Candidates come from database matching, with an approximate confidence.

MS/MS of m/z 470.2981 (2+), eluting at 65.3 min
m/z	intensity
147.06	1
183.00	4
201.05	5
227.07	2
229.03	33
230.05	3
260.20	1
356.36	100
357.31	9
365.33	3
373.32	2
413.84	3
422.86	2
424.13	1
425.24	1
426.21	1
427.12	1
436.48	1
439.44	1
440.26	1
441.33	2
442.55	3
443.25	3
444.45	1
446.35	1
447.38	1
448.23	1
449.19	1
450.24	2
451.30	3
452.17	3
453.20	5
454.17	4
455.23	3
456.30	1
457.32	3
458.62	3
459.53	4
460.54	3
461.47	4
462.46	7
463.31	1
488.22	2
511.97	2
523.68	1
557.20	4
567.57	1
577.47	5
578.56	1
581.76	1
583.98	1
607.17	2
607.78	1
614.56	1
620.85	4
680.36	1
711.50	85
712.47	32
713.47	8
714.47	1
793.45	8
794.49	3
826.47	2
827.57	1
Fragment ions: a2 (201.05) | b2 (229.03) | y6++ (356.36) | y7++ (413.84) | p-H2O++ (461.47) | y6 (711.50) | y6 M+1 (712.47) | b7 (793.45) | b7 M+1 (794.49) | y7 (826.47) | y7 M+1 (827.57)
Peptide matches:
#1 IDPLQLIK - 0.99
Formula: C44H78N10O12; Bond coverage: 3 of 7; Neutral mass: 938.582 Da; Residues whose order the peaks leave open: P3-I7

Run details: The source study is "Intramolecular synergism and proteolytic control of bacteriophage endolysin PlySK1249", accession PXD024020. The study covers Streptococcus agalactiae FSL S3-026 and Streptococcus dysgalactiae subsp. equisimilis SK1249. Digest: trypsin. Low-resolution MS/MS; allow 0.5 m/z on fragment masses.